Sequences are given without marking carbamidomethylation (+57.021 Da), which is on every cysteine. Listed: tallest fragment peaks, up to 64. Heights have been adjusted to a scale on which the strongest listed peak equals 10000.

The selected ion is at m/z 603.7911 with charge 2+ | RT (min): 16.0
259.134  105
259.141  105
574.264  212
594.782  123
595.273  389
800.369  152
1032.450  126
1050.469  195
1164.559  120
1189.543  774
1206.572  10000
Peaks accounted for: 1050.469 y9; 800.369 b7; 1032.450 b9; 259.141 y2-NH3; 594.782 parent-H2O 2+; 595.273 parent-NH3 2+; 1206.572 parent
Rank 1: RPEAMNTMTR
Confidence: very likely
Monoisotopic mass: 1205.5645 Da | Precursor error: +2.6 ppm | Share of listed intensity explained: 90% | Bond coverage: 3 of 9 | Taxon: Caulobacter vibrioides

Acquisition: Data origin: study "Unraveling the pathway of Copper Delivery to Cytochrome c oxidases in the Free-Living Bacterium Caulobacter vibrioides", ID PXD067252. Material from Caulobacter vibrioides NA1000 was analysed. Experimental condition: strain: NA1000; material: whole cells. Digestion protease: trypsin. Tandem mass spectra were obtained on timsTOF Pro.